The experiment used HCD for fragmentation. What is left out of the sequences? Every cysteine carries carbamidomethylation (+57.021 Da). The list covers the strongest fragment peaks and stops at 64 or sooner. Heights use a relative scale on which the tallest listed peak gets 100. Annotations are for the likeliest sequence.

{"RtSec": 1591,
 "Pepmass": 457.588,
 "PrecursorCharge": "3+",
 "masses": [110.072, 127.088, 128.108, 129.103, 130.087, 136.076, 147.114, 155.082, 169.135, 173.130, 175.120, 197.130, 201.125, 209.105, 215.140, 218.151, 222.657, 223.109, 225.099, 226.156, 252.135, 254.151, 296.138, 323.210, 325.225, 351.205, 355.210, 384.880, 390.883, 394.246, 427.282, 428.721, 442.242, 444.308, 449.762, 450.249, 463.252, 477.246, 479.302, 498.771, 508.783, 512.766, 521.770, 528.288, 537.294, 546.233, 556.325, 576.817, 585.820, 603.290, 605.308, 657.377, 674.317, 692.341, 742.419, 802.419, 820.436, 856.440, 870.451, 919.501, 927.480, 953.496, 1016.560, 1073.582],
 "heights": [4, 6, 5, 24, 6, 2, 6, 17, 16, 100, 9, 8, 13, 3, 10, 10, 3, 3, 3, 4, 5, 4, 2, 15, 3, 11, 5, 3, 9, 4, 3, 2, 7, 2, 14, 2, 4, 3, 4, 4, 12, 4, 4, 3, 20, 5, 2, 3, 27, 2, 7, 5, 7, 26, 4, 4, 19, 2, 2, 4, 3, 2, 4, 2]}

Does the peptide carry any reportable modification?
Negative.

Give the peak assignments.
y1: 147.114
y2: 218.151
y3: 355.210
y4: 442.242
y5: 605.308
y6: 692.341
y7: 820.436
y8: 919.501
y10: 1073.582
y10^2: 537.294
y11^2: 585.820
y11^3: 390.883
b2: 201.125
y1-H2O: 129.103
y1-NH3: 130.087
y7-H2O: 802.419
y10-H2O^2: 528.288
y11-H2O^2: 576.817
a2: 173.130
PG-CO internal: 127.088
PG internal: 155.082
PV-CO internal: 169.135
PV internal: 197.130
HA internal: 209.105
SH internal: 225.099
PGP internal: 252.135
GPV internal: 254.151
SHA internal: 296.138
PVK internal: 325.225
PGPV internal: 351.205
PGPVK internal: 479.302
imm(H): 110.072
imm(Y): 136.076

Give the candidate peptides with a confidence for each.
SLPGPVKSYSHAK
Confidence: very high
Other candidates: none in contention